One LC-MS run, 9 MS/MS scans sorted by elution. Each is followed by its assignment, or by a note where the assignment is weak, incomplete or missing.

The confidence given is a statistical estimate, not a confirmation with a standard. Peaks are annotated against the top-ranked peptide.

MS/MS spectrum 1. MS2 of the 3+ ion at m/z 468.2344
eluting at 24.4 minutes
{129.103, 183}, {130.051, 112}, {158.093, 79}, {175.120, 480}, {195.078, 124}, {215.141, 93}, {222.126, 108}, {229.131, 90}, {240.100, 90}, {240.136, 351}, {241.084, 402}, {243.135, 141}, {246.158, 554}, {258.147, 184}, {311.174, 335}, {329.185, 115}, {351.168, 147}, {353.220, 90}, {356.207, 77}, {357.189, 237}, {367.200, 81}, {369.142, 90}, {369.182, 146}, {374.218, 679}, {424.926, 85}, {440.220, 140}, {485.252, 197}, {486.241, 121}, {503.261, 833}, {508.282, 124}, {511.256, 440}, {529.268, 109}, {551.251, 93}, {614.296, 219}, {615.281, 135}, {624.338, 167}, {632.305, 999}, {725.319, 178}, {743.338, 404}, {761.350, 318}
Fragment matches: 175.120 y(1); 246.158 y(2); 374.218 y(3); 503.261 y(4); 632.305 y(5); 761.350 y(6); 258.147 b(2); 529.268 b(5); 158.093 y(1)-NH3; 229.131 y(2)-NH3; 356.207 y(3)-H2O; 357.189 y(3)-NH3; 485.252 y(4)-H2O; 614.296 y(5)-H2O; 615.281 y(5)-NH3; 743.338 y(6)-H2O; 240.136 b(2)-H2O; 369.182 b(3)-H2O; 440.220 b(4)-H2O; 511.256 b(5)-H2O; 624.338 b(6)-H2O; 215.141 LE-CO internal; 243.135 LE internal; 329.185 KQ(deam)A internal
Assignment: EKQ(deam)AALEEEQAR, 99%
Molecular formula: C57H95N17O24
Calculated mass: 1401.6736 Da
Species: Homo sapiens

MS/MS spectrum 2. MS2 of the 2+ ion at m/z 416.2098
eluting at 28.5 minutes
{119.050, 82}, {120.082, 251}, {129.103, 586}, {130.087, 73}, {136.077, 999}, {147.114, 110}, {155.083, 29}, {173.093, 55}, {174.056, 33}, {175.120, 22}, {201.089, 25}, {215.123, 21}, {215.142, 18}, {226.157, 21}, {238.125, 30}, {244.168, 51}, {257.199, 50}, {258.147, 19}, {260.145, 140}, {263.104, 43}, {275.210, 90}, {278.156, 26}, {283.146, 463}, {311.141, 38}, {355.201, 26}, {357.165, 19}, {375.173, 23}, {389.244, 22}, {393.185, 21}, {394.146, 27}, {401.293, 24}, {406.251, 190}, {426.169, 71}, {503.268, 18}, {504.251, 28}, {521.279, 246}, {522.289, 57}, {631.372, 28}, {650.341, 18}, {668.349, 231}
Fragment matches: 147.114 y(1); 275.210 y(2); 406.251 y(3); 521.279 y(4); 668.349 y(5); 311.141 b(2); 426.169 b(3); 129.103 y(1)-H2O; 130.087 y(1)-NH3; 257.199 y(2)-H2O; 503.268 y(4)-H2O; 504.251 y(4)-NH3; 650.341 y(5)-H2O; 283.146 a(2); 260.145 MK internal; 263.104 FD internal; 375.173 DMK internal; 394.146 FDM internal; 120.082 immonium F; 136.077 immonium Y
Assignment: YFDMKK, 99%
Molecular formula: C39H58N8O10S
Calculated mass: 830.3997 Da
Species: Homo sapiens

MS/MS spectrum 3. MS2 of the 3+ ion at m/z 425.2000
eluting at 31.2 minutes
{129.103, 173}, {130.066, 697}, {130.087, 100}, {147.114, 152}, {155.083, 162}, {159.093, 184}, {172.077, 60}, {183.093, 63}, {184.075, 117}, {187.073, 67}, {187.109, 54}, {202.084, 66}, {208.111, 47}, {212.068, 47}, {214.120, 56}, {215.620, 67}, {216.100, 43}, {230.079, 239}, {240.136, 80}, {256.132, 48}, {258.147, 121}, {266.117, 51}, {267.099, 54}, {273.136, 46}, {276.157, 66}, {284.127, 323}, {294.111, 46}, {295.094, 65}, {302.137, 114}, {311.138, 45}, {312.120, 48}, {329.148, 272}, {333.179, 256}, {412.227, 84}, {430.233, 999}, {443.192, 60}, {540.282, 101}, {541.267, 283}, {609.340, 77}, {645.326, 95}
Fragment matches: 147.114 y(1); 276.157 y(2); 333.179 y(3); 430.233 y(4); 215.620 y(4)++; 645.326 y(6); 230.079 b(2); 329.148 b(3); 443.192 b(4); 129.103 y(1)-H2O; 130.087 y(1)-NH3; 258.147 y(2)-H2O; 540.282 y(5)-H2O; 541.267 y(5)-NH3; 212.068 b(2)-H2O; 311.138 b(3)-H2O; 312.120 b(3)-NH3; 202.084 a(2); 155.083 PG internal; 187.073 GE internal; 214.120 VN internal; 216.100 SQ internal; 266.117 PGE-H2O internal; 284.127 PGE internal; 159.093 immonium W
Assignment: NDVNWSQPGEK, 99%
Molecular formula: C54H80N16O20
Calculated mass: 1272.5735 Da
Species: Homo sapiens

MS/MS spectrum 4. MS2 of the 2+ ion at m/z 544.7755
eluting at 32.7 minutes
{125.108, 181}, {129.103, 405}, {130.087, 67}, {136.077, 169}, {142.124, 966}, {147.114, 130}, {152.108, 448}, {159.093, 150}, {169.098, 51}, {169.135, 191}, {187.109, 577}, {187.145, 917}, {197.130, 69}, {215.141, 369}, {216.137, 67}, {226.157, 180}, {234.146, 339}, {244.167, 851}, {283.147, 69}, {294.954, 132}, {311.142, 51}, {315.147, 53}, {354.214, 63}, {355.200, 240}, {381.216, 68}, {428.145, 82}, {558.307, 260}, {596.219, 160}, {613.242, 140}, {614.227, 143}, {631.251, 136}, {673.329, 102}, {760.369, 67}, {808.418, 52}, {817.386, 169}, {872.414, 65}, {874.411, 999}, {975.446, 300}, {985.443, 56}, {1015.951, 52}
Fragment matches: 147.114 y(1); 244.167 y(2); 558.307 y(4); 673.329 y(5); 760.369 y(6); 817.386 y(7); 874.411 y(8); 215.141 b(2); 129.103 y(1)-H2O; 130.087 y(1)-NH3; 226.157 y(2)-H2O; 354.214 y(3)-H2O; 355.200 y(3)-NH3; 197.130 b(2)-H2O; 187.145 a(2); 315.147 WQ internal; 159.093 immonium W
Assignment: LTGGSN(deam)WQPK, 99%
Molecular formula: C48H73N13O16
Calculated mass: 1087.5298 Da
Species: Homo sapiens

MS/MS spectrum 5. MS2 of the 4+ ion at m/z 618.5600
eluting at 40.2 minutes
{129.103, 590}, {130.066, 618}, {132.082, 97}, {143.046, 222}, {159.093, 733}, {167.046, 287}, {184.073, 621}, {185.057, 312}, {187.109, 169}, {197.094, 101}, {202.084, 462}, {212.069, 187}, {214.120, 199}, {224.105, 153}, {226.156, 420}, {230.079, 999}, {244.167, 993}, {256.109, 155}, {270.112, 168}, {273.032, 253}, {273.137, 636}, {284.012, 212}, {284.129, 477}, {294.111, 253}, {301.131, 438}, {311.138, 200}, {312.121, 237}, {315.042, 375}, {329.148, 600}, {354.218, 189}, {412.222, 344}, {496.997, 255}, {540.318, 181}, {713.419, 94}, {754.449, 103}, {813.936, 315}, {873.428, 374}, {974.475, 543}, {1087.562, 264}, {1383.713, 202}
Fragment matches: 244.167 y(2); 873.428 y(8); 974.475 y(9); 1087.562 y(10); 813.936 y(15)++; 230.079 b(2); 329.148 b(3); 129.103 y(1)-H2O; 226.156 y(2)-H2O; 354.218 y(3)-H2O; 212.069 b(2)-H2O; 311.138 b(3)-H2O; 312.121 b(3)-NH3; 202.084 a(2); 214.120 VN internal; 273.137 NW-CO internal; 301.131 NW internal; 412.222 PGEK internal; 540.318 PGEKK internal; 159.093 immonium W
Assignment: NDVNWSQPGEKKLTGGSNWQPK picked at isotope +1, 35%; else NDVNWSQ(deam)PGEKKLTGGSNWQPK, 30%; else NDVN(deam)WSQPGEKKLTGGSNWQPK, 25%
Species: Homo sapiens

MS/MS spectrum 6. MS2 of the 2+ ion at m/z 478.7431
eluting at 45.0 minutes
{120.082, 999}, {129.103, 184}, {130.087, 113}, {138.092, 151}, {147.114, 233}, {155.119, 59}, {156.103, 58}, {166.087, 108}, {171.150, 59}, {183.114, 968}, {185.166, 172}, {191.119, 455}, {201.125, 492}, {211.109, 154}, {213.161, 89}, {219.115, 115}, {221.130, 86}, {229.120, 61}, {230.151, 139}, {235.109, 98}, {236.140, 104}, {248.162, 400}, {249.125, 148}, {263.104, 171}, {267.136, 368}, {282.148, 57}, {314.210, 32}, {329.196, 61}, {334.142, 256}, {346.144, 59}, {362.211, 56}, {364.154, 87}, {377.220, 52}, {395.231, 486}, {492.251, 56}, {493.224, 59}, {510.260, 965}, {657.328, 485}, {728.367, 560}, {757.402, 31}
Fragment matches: 147.114 y(1); 248.162 y(2); 395.231 y(3); 510.260 y(4); 657.328 y(5); 728.367 y(6); 229.120 b(2); 129.103 y(1)-H2O; 130.087 y(1)-NH3; 230.151 y(2)-H2O; 377.220 y(3)-H2O; 492.251 y(4)-H2O; 211.109 b(2)-H2O; 282.148 b(3)-H2O; 201.125 a(2); 191.119 AF-CO internal; 219.115 AF internal; 221.130 FT-CO internal; 235.109 FD-CO internal; 249.125 FT internal; 263.104 FD internal; 334.142 AFD internal; 346.144 DFT-H2O internal; 364.154 DFT internal; 120.082 immonium F
Assignment: Q(deam)VAFDFTK, 99%
Molecular formula: C45H65N9O14
Calculated mass: 955.4651 Da
Species: Homo sapiens

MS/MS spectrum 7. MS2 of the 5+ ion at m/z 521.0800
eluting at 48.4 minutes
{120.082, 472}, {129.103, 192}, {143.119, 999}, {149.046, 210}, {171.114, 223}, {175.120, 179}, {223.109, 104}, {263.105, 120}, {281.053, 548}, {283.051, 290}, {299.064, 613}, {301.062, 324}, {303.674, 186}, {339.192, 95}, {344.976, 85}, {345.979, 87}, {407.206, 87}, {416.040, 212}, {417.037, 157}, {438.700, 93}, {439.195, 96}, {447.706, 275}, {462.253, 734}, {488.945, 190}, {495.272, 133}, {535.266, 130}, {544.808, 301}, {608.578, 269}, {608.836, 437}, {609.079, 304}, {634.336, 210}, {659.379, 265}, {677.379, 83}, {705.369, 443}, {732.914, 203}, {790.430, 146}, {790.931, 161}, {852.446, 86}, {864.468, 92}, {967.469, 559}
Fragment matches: 175.120 y(1); 462.253 y(4); 495.272 y(9)++; 544.808 y(10)++; 659.379 y(12)++; 732.914 y(13)++; 488.945 y(13)+++; 790.430 y(14)++; 171.114 b(2); 705.369 b(6); 143.119 a(2); 677.379 a(6); 263.105 FD internal; 407.206 SYR internal; 535.266 SYRQ internal; 120.082 immonium F; 790.931 y(14)++ isotope
Assignment: AVSYRQVAFDFTKVKRGADGVMR, 90%
Molecular formula: C115H185N35O32S
Calculated mass: 2600.3646 Da
Species: Homo sapiens

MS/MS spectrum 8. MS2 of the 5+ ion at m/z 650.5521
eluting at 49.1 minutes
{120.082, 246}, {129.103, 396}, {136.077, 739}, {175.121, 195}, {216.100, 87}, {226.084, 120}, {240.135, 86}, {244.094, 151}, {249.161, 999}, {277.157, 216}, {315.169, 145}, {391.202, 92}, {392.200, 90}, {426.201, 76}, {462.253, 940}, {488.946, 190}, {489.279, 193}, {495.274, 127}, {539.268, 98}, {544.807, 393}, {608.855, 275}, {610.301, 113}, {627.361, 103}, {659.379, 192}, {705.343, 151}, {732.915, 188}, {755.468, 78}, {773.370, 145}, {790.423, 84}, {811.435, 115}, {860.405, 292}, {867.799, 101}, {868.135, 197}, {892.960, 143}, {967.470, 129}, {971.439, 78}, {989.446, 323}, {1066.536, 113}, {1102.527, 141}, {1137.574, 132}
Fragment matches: 175.121 y(1); 462.253 y(4); 705.343 y(7); 495.274 y(9)++; 544.807 y(10)++; 608.855 y(11)++; 659.379 y(12)++; 732.915 y(13)++; 488.946 y(13)+++; 790.423 y(14)++; 277.157 b(2); 391.202 b(3); 892.960 b(15)++; 249.161 a(2); 216.100 NE-CO internal; 226.084 NE-H2O internal; 244.094 NE internal; 120.082 immonium F; 136.077 immonium Y; 489.279 y(13)+++ isotope
Assignment: YLNEKAVSYRQVAFDFTKVKRGADGVMR, 90%
Molecular formula: C145H230N42O41S
Calculated mass: 3247.6924 Da
Species: Homo sapiens

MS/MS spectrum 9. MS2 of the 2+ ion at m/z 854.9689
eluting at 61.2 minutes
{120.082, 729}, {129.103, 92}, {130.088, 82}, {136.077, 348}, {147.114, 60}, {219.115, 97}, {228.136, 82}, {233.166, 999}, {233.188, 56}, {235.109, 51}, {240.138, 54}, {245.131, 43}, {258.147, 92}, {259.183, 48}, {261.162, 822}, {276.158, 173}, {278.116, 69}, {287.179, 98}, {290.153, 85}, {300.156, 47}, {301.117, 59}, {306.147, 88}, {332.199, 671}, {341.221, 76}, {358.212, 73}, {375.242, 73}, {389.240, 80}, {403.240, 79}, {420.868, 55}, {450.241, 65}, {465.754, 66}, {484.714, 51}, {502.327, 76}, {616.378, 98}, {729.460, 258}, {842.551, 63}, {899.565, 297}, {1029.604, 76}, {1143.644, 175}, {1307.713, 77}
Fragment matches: 147.114 y(1); 276.158 y(2); 389.240 y(3); 502.327 y(4); 616.378 y(5); 729.460 y(6); 842.551 y(7); 899.565 y(8); 1143.644 y(10); 261.162 b(2); 332.199 b(3); 403.240 b(4); 129.103 y(1)-H2O; 130.088 y(1)-NH3; 258.147 y(2)-H2O; 233.166 a(2); 375.242 a(4); 219.115 FA internal; 228.136 IN internal; 235.109 AY internal; 290.153 FAA internal; 300.156 EGI internal; 306.147 AAY internal; 341.221 IIN internal; 120.082 immonium F; 136.077 immonium Y
Assignment: LFAAYN(deam)EGIINLLEK, 99%
Molecular formula: C80H125N17O24
Calculated mass: 1707.9083 Da
Species: Homo sapiens

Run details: Derived from Homo sapiens. Proteins were subjected to digestion with trypsin. The spectra were recorded with HCD fragmentation.